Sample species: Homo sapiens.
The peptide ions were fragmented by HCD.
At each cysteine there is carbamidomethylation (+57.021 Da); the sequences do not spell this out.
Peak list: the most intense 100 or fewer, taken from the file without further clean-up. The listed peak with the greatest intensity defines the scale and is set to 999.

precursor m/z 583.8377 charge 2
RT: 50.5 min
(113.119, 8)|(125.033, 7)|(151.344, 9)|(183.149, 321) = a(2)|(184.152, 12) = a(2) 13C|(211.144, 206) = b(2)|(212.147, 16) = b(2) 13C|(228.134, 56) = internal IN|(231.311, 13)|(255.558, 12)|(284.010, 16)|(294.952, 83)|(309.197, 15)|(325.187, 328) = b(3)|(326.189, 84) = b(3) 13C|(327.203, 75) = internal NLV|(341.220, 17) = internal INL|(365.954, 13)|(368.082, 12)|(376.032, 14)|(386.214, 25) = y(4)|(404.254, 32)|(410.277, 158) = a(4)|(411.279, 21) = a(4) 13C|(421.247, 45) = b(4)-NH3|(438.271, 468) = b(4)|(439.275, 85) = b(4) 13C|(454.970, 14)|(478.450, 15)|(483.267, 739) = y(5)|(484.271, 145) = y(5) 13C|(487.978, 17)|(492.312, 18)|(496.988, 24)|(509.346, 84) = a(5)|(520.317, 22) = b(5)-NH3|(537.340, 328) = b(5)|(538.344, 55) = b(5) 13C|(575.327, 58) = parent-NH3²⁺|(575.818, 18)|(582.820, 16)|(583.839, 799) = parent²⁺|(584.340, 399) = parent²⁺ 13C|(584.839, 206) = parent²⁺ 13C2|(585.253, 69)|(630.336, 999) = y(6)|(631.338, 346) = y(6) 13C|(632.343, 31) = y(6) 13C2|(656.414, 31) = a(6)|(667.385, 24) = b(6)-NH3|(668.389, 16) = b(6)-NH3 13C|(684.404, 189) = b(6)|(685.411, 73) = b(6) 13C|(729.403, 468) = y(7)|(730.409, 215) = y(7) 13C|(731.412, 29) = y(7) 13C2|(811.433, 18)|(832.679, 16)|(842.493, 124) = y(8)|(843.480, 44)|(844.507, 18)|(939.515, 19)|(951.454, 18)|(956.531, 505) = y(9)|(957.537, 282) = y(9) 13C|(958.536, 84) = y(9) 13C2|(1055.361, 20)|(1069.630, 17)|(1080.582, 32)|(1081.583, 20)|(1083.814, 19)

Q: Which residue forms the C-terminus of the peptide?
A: Arginine, symbol R.

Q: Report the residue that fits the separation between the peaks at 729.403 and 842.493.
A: The gap is 113.090, which matches leucine or isoleucine (L/I), residue mass 113.084.

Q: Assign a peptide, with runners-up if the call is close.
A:
#1 PINLVFPPGGR | 0.99

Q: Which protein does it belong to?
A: Conserved oligomeric Golgi complex subunit 5 (COG5, Q9UP83), residues 496 to 506.

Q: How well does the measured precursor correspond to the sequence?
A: Theoretical m/z 583.8377; mass error +0.1 ppm.

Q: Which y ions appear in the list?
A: y4, y5, y6, y7, y8 and y9.

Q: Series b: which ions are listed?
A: b2, b3, b4, b5 and b6.